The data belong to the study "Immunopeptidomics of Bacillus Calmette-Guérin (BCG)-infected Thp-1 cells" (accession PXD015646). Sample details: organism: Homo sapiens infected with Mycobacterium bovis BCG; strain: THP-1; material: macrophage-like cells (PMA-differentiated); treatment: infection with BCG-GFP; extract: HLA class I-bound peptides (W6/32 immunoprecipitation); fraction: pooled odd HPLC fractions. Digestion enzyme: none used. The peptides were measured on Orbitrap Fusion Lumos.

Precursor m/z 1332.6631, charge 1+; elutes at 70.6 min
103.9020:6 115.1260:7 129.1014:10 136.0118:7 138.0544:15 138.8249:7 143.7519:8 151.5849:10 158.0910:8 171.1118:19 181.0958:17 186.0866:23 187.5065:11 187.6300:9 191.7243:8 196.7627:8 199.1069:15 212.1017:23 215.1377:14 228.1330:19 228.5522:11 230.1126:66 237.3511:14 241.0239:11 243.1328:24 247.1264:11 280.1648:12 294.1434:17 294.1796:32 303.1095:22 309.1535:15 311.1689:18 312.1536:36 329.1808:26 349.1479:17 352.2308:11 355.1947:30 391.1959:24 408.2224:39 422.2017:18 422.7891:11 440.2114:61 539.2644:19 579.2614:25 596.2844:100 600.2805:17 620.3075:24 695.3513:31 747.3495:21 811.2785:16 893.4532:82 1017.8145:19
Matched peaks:
mz,ion
294.1796,y2 +FK
408.2224,y3 +N
539.2644,y4 +M
596.2844,y5 +G
695.3513,y6 +V
893.4532,y8 +PT
312.1536,b3 +[Gln->pyro-Glu]-QVT
440.2114,b4 +Q
129.1014,y1-H2O
620.3075,b6-H2O
303.1095,int. GMN
311.1689,int. VTQ-H2O
329.1808,int. VTQ
355.1947,int. PTVG
600.2805,int. PTVGMN
First choice: [Gln->pyro-Glu]-QVTQPTVGMNFK (prob. 99%)
Molecular formula: C59H93N15O18S
Calculated mass: 1331.6544 Da
Precursor error: +1.1 ppm
Matched intensity: 49%
Backbone bonds with an ion: 7 of 11
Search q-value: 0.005
Source protein: Small ribosomal subunit protein eS17 (RPS17, P08708)
Location: 118-129
Observed mass: 1331.656 Da